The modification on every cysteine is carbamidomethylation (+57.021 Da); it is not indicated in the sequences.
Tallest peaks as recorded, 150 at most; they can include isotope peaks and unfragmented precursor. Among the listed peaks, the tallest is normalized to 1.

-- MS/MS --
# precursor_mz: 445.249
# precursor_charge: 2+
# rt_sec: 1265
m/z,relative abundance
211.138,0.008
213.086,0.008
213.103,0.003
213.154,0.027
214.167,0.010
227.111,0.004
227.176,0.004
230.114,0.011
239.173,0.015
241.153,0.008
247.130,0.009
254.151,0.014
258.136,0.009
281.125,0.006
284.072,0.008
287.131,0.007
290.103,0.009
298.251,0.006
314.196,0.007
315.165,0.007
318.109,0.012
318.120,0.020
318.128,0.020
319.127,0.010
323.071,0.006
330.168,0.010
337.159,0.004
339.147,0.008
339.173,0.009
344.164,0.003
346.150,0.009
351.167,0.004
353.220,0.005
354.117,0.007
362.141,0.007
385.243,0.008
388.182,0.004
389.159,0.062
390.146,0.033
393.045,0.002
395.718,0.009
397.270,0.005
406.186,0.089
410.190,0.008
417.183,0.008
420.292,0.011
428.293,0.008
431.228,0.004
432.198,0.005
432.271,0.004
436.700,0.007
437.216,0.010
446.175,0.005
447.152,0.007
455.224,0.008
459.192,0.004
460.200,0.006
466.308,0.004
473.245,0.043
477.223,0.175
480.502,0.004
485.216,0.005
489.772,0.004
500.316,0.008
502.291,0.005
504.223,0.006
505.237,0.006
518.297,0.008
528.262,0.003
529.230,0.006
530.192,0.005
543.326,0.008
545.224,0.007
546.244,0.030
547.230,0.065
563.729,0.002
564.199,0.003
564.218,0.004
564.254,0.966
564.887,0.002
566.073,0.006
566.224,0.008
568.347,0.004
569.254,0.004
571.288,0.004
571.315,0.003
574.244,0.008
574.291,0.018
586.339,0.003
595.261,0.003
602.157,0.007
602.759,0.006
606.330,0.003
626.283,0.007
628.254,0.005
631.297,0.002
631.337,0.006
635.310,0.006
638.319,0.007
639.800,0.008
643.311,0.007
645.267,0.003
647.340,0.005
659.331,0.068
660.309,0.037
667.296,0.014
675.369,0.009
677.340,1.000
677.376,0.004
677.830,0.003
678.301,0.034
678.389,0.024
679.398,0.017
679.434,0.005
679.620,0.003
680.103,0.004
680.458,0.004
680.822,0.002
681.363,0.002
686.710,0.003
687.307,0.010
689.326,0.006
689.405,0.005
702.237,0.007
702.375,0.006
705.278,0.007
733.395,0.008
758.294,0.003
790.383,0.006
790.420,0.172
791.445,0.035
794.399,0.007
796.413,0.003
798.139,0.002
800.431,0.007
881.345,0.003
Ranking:
- VLISAACR - 0.99
Modifications: only the fixed ones
Bonds covered: 5 of 7
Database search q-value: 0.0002
Protein: Exopolyphosphatase (ppx1, A0A0H3C928)
Fragment assignments:
mz,ion
227.176,internal LI
230.114,internal SAA
298.251,a3
318.120,y2-NH3
330.168,y6-H2O^2
339.173,y6^2
385.243,internal LISA
389.159,y3-NH3
390.146,internal SAAC
395.718,y7^2
406.186,y3
460.200,y4-NH3
477.223,y4
546.244,y5-H2O
547.230,y5-NH3
564.254,y5
659.331,y6-H2O
660.309,y6-NH3
677.340,y6
790.420,y7

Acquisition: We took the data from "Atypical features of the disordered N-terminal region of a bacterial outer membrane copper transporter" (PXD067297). organism=Caulobacter vibrioides NA1000. Sample conditions: strain: NA1000; medium: PYE. Digestion enzyme: trypsin. What were the spectra measured on? timsTOF Pro.